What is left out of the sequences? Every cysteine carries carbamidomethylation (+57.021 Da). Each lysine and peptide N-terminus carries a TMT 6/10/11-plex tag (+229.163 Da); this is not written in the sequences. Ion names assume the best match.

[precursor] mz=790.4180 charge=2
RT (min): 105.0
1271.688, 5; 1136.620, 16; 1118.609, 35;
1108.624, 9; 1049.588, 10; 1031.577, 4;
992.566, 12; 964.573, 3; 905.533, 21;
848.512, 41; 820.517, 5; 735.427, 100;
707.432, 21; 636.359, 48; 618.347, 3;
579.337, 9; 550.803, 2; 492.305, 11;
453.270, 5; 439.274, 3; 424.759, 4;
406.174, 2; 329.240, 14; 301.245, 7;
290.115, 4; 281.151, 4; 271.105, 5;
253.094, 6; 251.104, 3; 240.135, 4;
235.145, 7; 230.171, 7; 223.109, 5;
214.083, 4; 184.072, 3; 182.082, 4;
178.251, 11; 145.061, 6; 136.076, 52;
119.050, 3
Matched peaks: 182.082 (y1), 281.151 (y2), 329.240 (b1), 492.305 (b2), 579.337 (b3), 636.359 (b4), 735.427 (b5), 848.512 (b6), 905.533 (b7), 992.566 (b8), 1049.588 (b9), 1136.620 (b10), 618.347 (b4-H2O), 1031.577 (b9-H2O), 1118.609 (b10-H2O), 301.245 (a1), 707.432 (a5), 820.517 (a6), 964.573 (a8), 1108.624 (a10), 145.061 (int(SG)), 223.109 (int(YS-CO)), 251.104 (int(YS)), 136.076 (immonium Y), 230.171 (intact tag)
Suggested sequence: VYSGVLGSGSYVY 0.99
PTMs: only the fixed ones | Calculated mass: 1578.8133 Da | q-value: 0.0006 | Source protein: Elongation factor G (fusA, B8G1W3) | Protein's organism: Desulfitobacterium hafniense | Neutral mass: 1578.821 Da | Order taken from the database: none

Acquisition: Sample source (organism): Desulfitobacterium hafniense DCB-2. Conditions of this sample: strain: DCB-2; material: cells; extract: OFF-Gel peptide fraction; fraction: 03. Cleavage enzyme: trypsin. Mass spectrometer Orbitrap Fusion Lumos, fragmentation HCD.